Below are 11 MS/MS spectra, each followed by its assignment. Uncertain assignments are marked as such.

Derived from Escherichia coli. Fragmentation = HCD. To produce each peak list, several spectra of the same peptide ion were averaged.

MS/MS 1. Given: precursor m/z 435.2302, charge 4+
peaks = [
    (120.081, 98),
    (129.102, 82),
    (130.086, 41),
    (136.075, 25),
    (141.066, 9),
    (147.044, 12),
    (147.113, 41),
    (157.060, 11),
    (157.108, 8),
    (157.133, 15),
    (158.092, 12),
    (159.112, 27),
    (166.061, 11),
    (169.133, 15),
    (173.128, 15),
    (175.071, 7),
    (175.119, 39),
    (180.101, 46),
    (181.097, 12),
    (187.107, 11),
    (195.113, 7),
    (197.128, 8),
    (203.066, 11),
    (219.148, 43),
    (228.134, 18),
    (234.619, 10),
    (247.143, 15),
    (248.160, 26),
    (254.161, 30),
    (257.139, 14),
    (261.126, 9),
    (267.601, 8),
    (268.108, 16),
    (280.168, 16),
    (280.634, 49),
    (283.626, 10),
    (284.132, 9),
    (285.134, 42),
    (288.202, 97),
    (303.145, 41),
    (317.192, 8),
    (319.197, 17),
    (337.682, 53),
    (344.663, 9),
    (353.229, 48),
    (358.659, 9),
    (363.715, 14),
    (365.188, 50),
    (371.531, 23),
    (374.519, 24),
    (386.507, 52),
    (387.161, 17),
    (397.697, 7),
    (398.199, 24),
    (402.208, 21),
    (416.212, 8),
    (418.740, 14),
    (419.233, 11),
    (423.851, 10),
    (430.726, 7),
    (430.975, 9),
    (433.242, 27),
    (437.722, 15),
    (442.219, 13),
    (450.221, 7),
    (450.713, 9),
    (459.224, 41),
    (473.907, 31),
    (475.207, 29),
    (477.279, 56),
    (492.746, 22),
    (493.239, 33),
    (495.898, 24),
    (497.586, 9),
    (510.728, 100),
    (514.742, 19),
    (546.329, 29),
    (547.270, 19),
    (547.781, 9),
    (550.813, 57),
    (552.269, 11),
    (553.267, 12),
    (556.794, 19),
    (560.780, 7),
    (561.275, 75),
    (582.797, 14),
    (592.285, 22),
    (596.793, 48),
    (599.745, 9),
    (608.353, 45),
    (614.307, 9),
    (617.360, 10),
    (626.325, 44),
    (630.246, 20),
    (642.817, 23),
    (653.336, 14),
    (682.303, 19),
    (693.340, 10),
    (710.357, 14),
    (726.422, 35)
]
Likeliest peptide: RPVTGN[Deamidated]N[Deamidated]RSHALNATK
Est. probability: 99%
Fragment assignments: 129.102: y1-H2O; 130.086: y1-NH3; 147.113: y1; 248.160: y2; 254.161: b2; 319.197: y3; 353.229: b3; 371.531: y10^3+; 374.519: b10^3+; 387.161: N[Deamidated]N[Deamidated]R internal; 398.199: b11^3+; 416.212: y4-NH3; 430.726: p-H2O^4+; 430.975: p-NH3^4+; 433.242: y4; 473.907: b13^3+; 492.746: b9^2+; 497.586: b14^3+; 552.269: b10-H2O^2+; 556.794: y10^2+; 561.275: b10^2+; 596.793: b11^2+; 614.307: y11^2+; 617.360: y6; 626.325: b6; 642.817: y12^2+; 653.336: b12^2+; 693.340: y13^2+; 710.357: b13^2+

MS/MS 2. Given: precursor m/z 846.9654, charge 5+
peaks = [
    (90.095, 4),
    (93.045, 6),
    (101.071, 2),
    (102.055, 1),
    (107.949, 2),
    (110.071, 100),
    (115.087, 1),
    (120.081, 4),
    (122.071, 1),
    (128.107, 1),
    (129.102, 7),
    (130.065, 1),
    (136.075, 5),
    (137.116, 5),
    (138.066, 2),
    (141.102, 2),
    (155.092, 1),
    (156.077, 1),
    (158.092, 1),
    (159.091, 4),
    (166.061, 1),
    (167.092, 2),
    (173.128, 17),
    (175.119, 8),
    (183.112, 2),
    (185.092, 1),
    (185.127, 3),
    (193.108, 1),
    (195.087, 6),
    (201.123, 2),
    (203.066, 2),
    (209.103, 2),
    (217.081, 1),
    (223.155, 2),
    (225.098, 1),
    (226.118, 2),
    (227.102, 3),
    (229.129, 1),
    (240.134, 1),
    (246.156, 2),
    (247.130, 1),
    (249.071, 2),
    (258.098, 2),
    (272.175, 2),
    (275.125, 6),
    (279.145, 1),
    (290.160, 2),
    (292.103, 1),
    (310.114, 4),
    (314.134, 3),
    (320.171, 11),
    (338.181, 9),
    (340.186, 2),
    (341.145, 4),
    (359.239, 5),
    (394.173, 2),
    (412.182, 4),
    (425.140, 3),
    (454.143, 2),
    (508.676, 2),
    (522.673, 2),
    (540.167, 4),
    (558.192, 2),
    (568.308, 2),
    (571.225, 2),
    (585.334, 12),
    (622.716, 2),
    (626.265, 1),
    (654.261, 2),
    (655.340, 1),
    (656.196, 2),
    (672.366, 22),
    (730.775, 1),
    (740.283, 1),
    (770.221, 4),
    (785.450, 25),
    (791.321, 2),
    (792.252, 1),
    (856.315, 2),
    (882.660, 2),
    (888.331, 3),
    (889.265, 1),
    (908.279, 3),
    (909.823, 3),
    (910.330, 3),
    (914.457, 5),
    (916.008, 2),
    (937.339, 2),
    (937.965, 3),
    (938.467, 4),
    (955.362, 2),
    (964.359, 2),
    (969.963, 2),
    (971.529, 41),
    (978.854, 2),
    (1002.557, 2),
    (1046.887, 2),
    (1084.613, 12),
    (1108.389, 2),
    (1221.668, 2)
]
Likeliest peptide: SIHGDDDDHDHAEKSDEDHHHGDFNM[Oxidation]HLWLSPEIAR
Est. probability: 90%
Fragment assignments: 102.055: immonium E; 110.071: immonium H; 120.081: immonium F; 158.092: y1-NH3; 159.091: immonium W; 167.092: HG-CO internal; 173.128: a2; 175.119: y1; 183.112: b2-H2O; 185.092: SP internal; 185.127: IA internal; 195.087: HG internal; 201.123: b2; 203.066: SD internal; 209.103: HA internal; 227.102: PE internal; 229.129: y2-NH3; 246.156: y2; 247.130: HH-CO internal; 275.125: HH internal; 310.114: HGD internal; 314.134: SPE internal; 320.171: b3-H2O; 338.181: b3; 340.186: PEI internal; 359.239: y3; 412.182: HHH internal; 425.140: HGDD internal; 568.308: y5-NH3; 585.334: y5; 655.340: y6-NH3; 672.366: y6; 740.283: b7; 785.450: y7; 937.965: y16-CH4SO^2+; 938.467: y16-CH4SO^2+ isotope; 969.963: y16^2+; 971.529: y8; 1084.613: y9; 1221.668: y10

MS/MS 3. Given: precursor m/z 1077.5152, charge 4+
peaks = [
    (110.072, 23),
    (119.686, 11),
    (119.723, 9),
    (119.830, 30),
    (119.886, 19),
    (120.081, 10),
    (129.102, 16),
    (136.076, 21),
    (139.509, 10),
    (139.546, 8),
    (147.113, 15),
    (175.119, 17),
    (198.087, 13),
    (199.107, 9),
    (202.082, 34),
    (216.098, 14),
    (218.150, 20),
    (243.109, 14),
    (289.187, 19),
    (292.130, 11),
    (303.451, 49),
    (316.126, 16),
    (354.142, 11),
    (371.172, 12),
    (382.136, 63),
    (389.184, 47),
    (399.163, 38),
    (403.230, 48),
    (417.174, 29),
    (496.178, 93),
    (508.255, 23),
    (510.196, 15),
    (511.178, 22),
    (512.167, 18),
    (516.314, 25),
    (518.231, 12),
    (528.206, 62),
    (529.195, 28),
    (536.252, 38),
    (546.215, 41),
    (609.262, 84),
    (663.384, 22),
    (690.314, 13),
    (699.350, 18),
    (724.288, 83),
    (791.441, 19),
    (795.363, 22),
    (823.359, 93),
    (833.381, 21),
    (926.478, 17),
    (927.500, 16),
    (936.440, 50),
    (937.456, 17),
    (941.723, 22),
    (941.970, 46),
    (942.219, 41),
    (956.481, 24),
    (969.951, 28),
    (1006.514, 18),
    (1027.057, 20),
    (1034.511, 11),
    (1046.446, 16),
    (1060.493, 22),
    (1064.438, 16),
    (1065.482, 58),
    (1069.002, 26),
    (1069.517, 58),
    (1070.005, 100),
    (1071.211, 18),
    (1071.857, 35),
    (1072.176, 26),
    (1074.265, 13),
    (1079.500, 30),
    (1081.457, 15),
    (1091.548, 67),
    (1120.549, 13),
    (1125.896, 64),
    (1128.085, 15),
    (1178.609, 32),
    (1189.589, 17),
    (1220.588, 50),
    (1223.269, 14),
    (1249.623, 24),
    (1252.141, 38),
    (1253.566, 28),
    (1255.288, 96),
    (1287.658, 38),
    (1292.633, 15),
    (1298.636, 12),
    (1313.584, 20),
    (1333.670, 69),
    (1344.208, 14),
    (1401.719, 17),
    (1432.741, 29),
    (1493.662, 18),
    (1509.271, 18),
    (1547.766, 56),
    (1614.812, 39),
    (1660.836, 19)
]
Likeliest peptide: SNNTEPTWFPDSQ[Deamidated]N[Deamidated]LAFTSDQAGRPQVYKVNINGGAPQR
Est. probability: 45%
Other possibilities: SNN[Deamidated]TEPTWFPDSQN[Deamidated]LAFTSDQAGRPQVYKVNINGGAPQR - 35%; SN[Deamidated]NTEPTWFPDSQN[Deamidated]LAFTSDQAGRPQVYKVNINGGAPQR - 5%
The fragments leave the site open.
Fragment assignments, taking the likeliest candidate: 120.081: immonium F; 136.076: immonium Y; 175.119: y1; 202.082: b2; 316.126: b3; 389.184: a4; 399.163: b4-H2O; 417.174: b4; 528.206: b5-H2O; 546.215: b5; 699.350: y7; 926.478: y9; 927.500: y17^2+; 1027.057: y19^2+; 1128.085: y21^2+; 1178.609: y22^2+; 1252.141: y23^2+; 1287.658: y24^2+; 1344.208: y25^2+; 1401.719: y26^2+

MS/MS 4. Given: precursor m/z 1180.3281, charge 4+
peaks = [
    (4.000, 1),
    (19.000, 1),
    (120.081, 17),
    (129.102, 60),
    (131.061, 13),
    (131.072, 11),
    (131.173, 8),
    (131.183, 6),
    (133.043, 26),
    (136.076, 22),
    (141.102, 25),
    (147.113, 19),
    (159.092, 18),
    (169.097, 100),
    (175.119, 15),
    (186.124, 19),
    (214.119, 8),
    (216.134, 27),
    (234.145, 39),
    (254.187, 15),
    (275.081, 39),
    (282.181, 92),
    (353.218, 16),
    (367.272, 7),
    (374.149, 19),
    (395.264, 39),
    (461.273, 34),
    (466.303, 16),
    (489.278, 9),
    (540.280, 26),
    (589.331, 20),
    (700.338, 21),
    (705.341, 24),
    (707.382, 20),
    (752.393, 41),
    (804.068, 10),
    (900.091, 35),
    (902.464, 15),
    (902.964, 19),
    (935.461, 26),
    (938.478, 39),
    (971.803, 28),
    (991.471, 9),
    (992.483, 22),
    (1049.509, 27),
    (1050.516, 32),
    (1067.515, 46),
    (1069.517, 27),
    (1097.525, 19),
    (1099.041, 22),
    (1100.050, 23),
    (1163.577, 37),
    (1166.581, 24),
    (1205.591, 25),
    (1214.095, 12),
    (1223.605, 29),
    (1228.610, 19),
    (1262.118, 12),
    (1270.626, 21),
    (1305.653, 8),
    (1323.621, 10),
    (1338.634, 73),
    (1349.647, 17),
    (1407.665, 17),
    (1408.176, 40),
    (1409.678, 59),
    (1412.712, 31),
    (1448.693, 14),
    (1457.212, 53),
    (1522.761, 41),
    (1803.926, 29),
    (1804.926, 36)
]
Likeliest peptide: SKPPFPATSGAWGKPTC[Carbamidomethyl]VN[Deamidated]N[Deamidated]VETLC[Carbamidomethyl]NVPAILAN[Deamidated]GVEWYQNISK
Est. probability: 50%
Other possibilities: SKPPFPATSGAWGKPTC[Carbamidomethyl]VNN[Deamidated]VETLC[Carbamidomethyl]N[Deamidated]VPAILAN[Deamidated]GVEWYQNISK - 30%; SKPPFPATSGAWGKPTC[Carbamidomethyl]VN[Deamidated]NVETLC[Carbamidomethyl]N[Deamidated]VPAILAN[Deamidated]GVEWYQNISK - 10%
The fragments leave the site open.
Fragment assignments, taking the likeliest candidate: 120.081: immonium F; 129.102: y1-H2O; 133.043: immonium C(cam); 136.076: immonium Y; 141.102: PA-CO internal; 147.113: y1; 159.092: immonium W; 169.097: PA internal; 186.124: GK internal; 214.119: NV internal; 216.134: b2; 234.145: y2; 275.081: C[Carbamidomethyl]N internal; 282.181: PAI internal; 374.149: C[Carbamidomethyl]NV internal; 395.264: PAIL internal; 461.273: y4; 466.303: PAILA internal; 540.280: b5-NH3; 589.331: y5; 705.341: y12^2+; 707.382: b7-H2O; 752.393: y6; 902.464: y16^2+; 902.964: y16^2+ isotope; 935.461: b18^2+; 938.478: y7; 1049.509: y8-H2O; 1050.516: y8-H2O isotope; 1067.515: y8; 1166.581: y9; 1205.591: y10-H2O; 1223.605: y10; 1338.634: y11; 1409.678: y12; 1412.712: b14; 1522.761: y13; 1803.926: y16; 1804.926: y16 isotope

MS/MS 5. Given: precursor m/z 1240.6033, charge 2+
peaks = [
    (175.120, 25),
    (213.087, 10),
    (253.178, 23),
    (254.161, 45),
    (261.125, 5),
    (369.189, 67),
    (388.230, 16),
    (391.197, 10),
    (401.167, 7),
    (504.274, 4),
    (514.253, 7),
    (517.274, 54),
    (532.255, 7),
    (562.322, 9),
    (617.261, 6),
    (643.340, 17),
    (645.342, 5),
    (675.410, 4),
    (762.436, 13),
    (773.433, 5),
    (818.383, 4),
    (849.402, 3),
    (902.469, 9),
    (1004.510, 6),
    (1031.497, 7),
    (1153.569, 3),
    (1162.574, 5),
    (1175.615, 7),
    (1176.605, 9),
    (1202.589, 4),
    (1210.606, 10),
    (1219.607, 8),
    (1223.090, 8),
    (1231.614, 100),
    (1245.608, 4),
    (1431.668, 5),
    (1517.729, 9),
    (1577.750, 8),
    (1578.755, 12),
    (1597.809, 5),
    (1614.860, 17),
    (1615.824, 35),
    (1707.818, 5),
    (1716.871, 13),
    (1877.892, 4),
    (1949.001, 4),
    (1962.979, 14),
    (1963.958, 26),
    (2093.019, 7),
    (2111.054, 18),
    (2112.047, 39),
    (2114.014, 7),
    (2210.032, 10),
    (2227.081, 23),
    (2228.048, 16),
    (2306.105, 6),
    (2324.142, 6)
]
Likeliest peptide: RPDYIKEFWN[Deamidated]VVNWDEAAAR
Est. probability: 90%
Other possibilities: RPDYIKEFWNVVN[Deamidated]WDEAAAR - 10%
The fragments leave the site open.
Fragment assignments, taking the likeliest candidate: 175.120: y1; 213.087: PD internal; 254.161: b2; 369.189: b3; 388.230: y4; 514.253: b4-H2O; 517.274: y5; 532.255: b4; 645.342: b5; 773.433: b6; 818.383: y7; 902.469: b7; 1031.497: y9; 1153.569: b19^2+; 1162.574: y19^2+; 1231.614: p-H2O^2+; 1245.608: y11; 1431.668: y12; 1578.755: y13; 1707.818: y14; 1949.001: y16; 1963.958: b15; 2093.019: b16; 2112.047: y17; 2210.032: y18-NH3; 2227.081: y18; 2306.105: b19; 2324.142: y19

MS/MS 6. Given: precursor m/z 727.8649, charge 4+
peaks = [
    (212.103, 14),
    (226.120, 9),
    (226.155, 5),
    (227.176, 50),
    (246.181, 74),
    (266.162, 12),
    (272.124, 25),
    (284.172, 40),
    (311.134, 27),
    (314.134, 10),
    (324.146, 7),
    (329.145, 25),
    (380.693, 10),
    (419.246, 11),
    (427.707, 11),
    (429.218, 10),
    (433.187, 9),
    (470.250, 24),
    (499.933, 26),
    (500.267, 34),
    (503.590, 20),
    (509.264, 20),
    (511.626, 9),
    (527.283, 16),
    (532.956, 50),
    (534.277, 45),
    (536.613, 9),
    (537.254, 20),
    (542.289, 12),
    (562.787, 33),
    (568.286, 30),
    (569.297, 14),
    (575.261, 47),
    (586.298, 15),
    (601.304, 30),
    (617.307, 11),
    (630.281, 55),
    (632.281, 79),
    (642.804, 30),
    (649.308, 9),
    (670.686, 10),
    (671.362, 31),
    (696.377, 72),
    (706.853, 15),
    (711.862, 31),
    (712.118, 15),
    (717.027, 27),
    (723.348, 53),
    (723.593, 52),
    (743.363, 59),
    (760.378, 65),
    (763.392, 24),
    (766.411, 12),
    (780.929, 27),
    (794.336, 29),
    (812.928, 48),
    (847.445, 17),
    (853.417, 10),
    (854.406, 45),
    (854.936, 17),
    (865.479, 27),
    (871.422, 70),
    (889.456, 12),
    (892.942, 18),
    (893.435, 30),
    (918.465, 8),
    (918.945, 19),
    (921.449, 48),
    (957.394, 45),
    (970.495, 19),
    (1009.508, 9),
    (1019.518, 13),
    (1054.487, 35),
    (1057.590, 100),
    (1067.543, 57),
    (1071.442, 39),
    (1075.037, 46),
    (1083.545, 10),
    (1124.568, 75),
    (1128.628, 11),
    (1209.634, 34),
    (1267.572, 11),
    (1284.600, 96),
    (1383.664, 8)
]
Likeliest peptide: RM[Oxidation]EAAGKPTN[Deamidated]KPNLVC[Carbamidomethyl]GPVQIC[Carbamidomethyl]WHK
Est. probability: 95%
Fragment assignments: 212.103: PN internal; 226.155: KP internal; 266.162: y2-H2O; 272.124: EAA internal; 284.172: y2; 314.134: PTN[Deamidated] internal; 324.146: WH internal; 329.145: EAAG internal; 380.693: b7^2+; 427.707: y6-NH3^2+; 429.218: b8^2+; 433.187: b3; 470.250: y3; 509.264: b14^3+; 534.277: y8^2+; 537.254: b10^2+; 542.289: b15^3+; 562.787: y9^2+; 568.286: b6-CH4SO; 569.297: b6-CH4SO isotope; 575.261: b5; 601.304: b11^2+; 630.281: y4; 632.281: b6; 642.804: y10^2+; 696.377: b7-CH4SO; 706.853: b13^2+; 711.862: p-CH4SO^4+; 712.118: p-CH4SO^4+ isotope; 717.027: y18^3+; 743.363: y5; 760.378: b7; 763.392: b14^2+; 812.928: b15^2+; 871.422: y6; 892.942: b16^2+; 893.435: b16^2+ isotope; 918.465: y15^2+; 921.449: b17^2+; 970.495: y7; 1009.508: b10-CH4SO; 1019.518: b19^2+; 1067.543: y8; 1075.037: y18^2+; 1083.545: b20^2+; 1124.568: y9; 1267.572: y10-NH3; 1284.600: y10; 1383.664: y11

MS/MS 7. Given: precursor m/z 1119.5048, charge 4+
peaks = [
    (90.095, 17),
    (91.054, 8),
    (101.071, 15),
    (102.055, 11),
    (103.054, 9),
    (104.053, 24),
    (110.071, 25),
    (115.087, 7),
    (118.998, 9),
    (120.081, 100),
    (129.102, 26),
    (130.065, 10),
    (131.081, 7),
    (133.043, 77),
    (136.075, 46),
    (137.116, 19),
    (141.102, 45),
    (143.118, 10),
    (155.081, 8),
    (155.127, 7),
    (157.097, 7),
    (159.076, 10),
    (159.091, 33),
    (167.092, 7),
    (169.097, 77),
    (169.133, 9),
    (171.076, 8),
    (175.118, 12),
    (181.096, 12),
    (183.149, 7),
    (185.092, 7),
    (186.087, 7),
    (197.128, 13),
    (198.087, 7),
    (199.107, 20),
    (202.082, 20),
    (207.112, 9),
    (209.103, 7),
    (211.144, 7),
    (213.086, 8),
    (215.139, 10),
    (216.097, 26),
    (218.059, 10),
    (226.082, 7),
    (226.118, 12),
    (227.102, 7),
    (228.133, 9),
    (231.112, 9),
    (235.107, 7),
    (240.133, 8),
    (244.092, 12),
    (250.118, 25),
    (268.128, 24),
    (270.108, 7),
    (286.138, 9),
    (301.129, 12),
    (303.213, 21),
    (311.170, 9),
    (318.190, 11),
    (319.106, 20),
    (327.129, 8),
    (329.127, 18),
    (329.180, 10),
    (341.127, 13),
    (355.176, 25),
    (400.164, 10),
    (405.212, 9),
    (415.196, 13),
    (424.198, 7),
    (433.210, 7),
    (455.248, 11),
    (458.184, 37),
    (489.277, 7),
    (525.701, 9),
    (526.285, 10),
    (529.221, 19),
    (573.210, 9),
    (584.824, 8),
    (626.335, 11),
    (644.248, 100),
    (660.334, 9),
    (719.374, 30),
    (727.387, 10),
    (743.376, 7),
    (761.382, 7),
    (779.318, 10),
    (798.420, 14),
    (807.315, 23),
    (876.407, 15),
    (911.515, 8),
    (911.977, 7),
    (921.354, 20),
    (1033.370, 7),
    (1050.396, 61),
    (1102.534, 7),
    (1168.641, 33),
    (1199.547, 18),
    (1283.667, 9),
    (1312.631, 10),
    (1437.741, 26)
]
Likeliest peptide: RSACPTCGSCSGM[Oxidation]FTANSMNCLTEALGLSQPGN[Deamidated]GSLLATHADRK
Est. probability: 35%
Other possibilities: RSACPTCGSCSGMFTANSM[Oxidation]NCLTEALGLSQPGN[Deamidated]GSLLATHADRK - 25%
The fragments leave the site open.
Fragment assignments, taking the likeliest candidate: 101.071: immonium Q; 102.055: immonium E; 104.053: immonium M; 110.071: immonium H; 120.081: immonium F; 129.102: y1-H2O; 270.108: PGN[Deamidated] internal; 303.213: y2; 311.170: LSQ-H2O internal; 327.129: PGN[Deamidated]G internal; 329.180: LSQ internal; 489.277: y4; 584.824: y11^2+; 626.335: y5; 719.374: y14^2+; 727.387: y6; 798.420: y7; 911.977: y18^2+; 1168.641: y11; 1283.667: y12; 1437.741: y14

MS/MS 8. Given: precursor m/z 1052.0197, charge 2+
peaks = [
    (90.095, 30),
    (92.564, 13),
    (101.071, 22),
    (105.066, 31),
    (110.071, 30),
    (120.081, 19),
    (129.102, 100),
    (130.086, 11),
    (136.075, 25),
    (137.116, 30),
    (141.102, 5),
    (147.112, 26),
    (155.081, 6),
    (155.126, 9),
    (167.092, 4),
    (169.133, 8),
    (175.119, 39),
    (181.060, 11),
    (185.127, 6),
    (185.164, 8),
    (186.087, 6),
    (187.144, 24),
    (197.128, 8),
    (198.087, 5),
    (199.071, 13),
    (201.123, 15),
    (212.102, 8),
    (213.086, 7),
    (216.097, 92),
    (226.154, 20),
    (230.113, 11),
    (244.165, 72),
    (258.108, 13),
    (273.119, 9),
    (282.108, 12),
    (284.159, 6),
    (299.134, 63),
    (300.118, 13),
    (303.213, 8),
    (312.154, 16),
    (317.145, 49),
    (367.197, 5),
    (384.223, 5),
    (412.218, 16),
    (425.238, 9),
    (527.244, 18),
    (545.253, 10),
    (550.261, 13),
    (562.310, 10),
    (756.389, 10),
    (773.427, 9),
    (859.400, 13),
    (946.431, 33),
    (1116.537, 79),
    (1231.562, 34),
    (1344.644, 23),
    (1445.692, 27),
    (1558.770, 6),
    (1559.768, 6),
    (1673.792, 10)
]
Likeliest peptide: SQTIDLTLDGLSCGHC[Carbamidomethyl]VKR
Est. probability: 99%
Fragment assignments: 101.071: immonium Q; 110.071: immonium H; 175.119: y1; 198.087: b2-H2O; 199.071: b2-NH3; 201.123: LS internal; 212.102: QT-H2O internal; 216.097: b2; 230.113: QT internal; 299.134: b3-H2O; 300.118: b3-NH3; 303.213: y2; 317.145: b3; 412.218: b4-H2O; 527.244: b5-H2O; 545.253: b5; 550.261: y10-NH3^2+; 562.310: y4; 756.389: y6; 859.400: y7; 946.431: y8; 1116.537: y10; 1231.562: y11; 1344.644: y12; 1445.692: y13; 1558.770: y14; 1559.768: y14 isotope; 1673.792: y15

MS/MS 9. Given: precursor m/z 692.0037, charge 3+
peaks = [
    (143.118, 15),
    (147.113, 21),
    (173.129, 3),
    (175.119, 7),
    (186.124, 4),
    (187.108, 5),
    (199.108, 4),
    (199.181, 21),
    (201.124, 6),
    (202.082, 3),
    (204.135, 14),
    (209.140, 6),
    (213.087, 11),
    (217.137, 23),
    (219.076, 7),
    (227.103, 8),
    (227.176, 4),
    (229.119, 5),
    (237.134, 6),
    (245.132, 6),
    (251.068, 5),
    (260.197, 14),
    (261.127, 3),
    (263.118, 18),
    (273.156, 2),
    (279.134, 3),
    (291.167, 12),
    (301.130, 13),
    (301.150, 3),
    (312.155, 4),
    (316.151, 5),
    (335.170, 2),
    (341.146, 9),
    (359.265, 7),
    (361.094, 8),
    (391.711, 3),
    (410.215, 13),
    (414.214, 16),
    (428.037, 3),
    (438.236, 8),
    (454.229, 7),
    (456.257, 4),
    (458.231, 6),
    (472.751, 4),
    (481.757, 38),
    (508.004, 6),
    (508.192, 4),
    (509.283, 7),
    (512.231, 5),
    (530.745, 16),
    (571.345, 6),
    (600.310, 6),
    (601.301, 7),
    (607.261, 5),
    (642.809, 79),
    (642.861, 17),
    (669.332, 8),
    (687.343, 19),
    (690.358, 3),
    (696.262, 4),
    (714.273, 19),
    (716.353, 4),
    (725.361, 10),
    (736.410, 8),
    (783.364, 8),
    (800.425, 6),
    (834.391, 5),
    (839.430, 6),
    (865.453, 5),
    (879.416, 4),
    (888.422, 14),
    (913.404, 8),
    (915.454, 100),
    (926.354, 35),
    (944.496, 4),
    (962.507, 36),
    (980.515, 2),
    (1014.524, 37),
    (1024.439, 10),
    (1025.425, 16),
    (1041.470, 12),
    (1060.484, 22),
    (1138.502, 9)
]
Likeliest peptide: RGIEGSSLDVPENIVH[Phospho]SGK
Est. probability: 99%
Fragment assignments: 147.113: y1; 186.124: y2-H2O; 187.108: y2-NH3; 204.135: y2; 273.156: y3-H2O; 291.167: y3; 312.155: DVP internal; 316.151: SLD internal; 335.170: b7-H2O^2+; 341.146: PEN internal; 391.711: b8-H2O^2+; 454.229: PENI internal; 456.257: b4; 458.231: b9^2+; 508.192: y4; 530.745: y9^2+; 600.310: b6; 607.261: y5; 669.332: b7-H2O; 687.343: b7; 800.425: b8; 834.391: y7; 915.454: b9; 1014.524: b10; 1060.484: y9

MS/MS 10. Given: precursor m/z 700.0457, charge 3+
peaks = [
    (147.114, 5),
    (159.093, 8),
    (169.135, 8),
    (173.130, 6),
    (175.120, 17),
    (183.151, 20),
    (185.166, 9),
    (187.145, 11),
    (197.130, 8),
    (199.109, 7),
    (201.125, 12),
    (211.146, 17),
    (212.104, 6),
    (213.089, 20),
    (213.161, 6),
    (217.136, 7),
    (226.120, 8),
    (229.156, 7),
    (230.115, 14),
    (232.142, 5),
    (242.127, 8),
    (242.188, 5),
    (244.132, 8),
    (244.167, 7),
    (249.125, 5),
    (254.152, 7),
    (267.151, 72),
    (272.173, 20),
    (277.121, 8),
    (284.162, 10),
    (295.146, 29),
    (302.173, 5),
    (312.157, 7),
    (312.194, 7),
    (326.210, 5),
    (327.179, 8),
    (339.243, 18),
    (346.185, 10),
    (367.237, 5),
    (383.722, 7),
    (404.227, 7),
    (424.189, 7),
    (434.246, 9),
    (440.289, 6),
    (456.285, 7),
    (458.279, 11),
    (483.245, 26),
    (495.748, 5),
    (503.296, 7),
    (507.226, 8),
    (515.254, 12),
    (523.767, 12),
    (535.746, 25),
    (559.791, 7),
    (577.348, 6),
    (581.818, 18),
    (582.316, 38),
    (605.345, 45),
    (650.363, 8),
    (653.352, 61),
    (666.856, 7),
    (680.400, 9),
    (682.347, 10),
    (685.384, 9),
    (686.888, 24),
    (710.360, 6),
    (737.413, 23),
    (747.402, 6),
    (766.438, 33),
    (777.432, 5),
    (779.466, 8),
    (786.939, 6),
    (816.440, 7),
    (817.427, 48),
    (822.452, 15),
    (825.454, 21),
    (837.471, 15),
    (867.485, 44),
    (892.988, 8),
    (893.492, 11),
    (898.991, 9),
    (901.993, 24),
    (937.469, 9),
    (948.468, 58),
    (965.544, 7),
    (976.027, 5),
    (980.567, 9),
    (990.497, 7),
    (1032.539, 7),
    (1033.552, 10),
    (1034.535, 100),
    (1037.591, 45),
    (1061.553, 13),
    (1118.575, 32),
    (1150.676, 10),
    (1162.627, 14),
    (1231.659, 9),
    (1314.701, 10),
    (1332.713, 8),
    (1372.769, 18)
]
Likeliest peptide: RSTIFPN[Deamidated]MIGLTIAVHNGR
Est. probability: 99%
Fragment assignments: 175.120: y1; 213.089: PN[Deamidated] internal; 232.142: y2; 242.127: y4^2+; 284.162: STI-H2O internal; 302.173: STI internal; 327.179: y6^2+; 346.185: y3; 383.722: y7^2+; 434.246: y8^2+; 458.279: b4; 483.245: y4; 559.791: b10^2+; 577.348: a5; 582.316: y5; 605.345: b5; 653.352: y6; 666.856: b12^2+; 747.402: y14^2+; 766.438: y7; 817.427: b7; 867.485: y8; 948.468: b8; 980.567: y9; 1033.552: a9; 1037.591: y10; 1061.553: b9; 1118.575: b10; 1150.676: y11; 1231.659: b11; 1314.701: b12-H2O; 1332.713: b12

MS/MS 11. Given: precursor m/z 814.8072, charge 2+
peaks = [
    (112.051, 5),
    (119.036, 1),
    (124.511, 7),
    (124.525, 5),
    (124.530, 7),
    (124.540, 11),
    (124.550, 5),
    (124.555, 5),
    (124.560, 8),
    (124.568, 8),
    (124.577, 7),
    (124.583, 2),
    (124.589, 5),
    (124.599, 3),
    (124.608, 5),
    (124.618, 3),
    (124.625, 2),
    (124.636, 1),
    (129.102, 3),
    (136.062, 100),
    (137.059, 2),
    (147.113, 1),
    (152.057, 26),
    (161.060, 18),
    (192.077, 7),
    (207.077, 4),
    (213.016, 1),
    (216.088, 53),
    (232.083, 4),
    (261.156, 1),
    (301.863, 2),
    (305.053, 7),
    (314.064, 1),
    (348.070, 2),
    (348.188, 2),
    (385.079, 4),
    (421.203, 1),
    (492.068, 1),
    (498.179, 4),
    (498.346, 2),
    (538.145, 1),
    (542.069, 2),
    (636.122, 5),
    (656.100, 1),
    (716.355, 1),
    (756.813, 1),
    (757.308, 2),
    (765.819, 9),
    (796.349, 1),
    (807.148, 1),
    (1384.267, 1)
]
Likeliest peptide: [Acetyl]-SDDNSHSSDT[Phospho]ISNK
Est. probability: 45%
Other possibilities: [Acetyl]-SDDNSHS[Phospho]SDTISNK - 15%; [Acetyl]-SDDNSHSS[Phospho]DTISNK - 15%; [Acetyl]-SDDNS[Phospho]HSSDTISNK - 10%
The fragments leave the site open.
Fragment assignments, taking the likeliest candidate: 129.102: y1-H2O; 147.113: y1; 261.156: y2; 348.188: y3; 757.308: y6; 765.819: p-H3PO4^2+